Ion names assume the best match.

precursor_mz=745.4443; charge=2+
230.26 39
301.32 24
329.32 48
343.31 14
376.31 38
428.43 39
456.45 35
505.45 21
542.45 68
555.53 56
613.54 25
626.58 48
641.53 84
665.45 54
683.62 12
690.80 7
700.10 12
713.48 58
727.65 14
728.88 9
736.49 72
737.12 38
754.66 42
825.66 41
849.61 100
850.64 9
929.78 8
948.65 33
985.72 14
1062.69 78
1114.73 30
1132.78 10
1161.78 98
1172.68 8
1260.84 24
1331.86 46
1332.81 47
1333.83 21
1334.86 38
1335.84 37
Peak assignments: 376.31 -> y1 +K(+229.16) | 505.45 -> y2 +E | 665.45 -> y3 +C(+57.02) | 849.61 -> y5 +LA | 948.65 -> y6 +V | 1062.69 -> y7 +N | 1161.78 -> y8 +V | 329.32 -> b1 +(+229.16)-V | 428.43 -> b2 +V | 542.45 -> b3 +N | 641.53 -> b4 +V | 754.66 -> b5 +L | 825.66 -> b6 +A | 985.72 -> b7 +C(+57.02) | 1114.73 -> b8 +E | 301.32 -> a1 | 613.54 -> a4 | 850.64 -> y5+i
Shortlist:
1. (+229.16)-VVNVLAC(+57.02)EK(+229.16) [0.99]
Mods: a TMT 6/10/11-plex tag on the N-terminus, carbamidomethylation on C7 and a TMT 6/10/11-plex tag on K9
Calculated mass: 1488.8740 Da
Explained intensity: 56%
Bond coverage: 8 of 8
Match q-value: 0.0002
Source protein: Protein THEMIS (THEMIS, Q8N1K5)
Species: Homo sapiens
Neutral mass: 1488.874 Da

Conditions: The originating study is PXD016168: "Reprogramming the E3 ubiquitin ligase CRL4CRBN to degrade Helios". This one is from Homo sapiens. Sample conditions: run type: fraction series; strain: Jurkat; material: cells; health: T-cell acute lymphoblastic leukemia cell line; time: 4 hours; tmt channels: vehicle (DMSO) x3, ALV1 1 µM, ALV2 1 µM; fraction: 16. Enzyme: trypsin. Instrument and fragmentation method: Orbitrap Fusion Lumos, CID. Fragments were measured at unit resolution, so match them within 0.5 m/z.